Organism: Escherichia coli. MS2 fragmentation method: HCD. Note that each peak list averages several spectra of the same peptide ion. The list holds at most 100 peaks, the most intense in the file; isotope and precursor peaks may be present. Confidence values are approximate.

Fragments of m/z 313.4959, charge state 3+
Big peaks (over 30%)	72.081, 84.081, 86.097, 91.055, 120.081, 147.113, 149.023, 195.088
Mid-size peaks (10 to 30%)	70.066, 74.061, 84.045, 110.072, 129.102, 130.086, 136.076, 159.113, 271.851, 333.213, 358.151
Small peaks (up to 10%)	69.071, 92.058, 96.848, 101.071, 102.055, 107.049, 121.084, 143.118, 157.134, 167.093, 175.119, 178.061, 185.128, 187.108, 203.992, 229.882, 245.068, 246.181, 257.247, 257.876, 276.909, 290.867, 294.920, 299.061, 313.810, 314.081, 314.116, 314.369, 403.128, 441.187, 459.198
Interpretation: GHYTFSVK [99%]
Elemental formula: C44H63N11O12
Share of listed intensity explained: 60%
From protein: Protein YobA (yobA, P0AA57)
Location: 117-124
Residues the ladder does not order: G1-H2
Marked peaks: 72.081 V immonium, 74.061 y1²⁺, 84.081 K-NH3 immonium, 110.072 H immonium, 120.081 F immonium, 121.084 F immonium isotope, 129.102 y1-H2O, 130.086 y1-NH3, 136.076 Y immonium, 147.113 y1, 159.113 int SV-CO, 167.093 a2, 187.108 int SV, 195.088 b2, 246.181 y2, 333.213 y3, 358.151 b3, 441.187 b4-H2O, 459.198 b4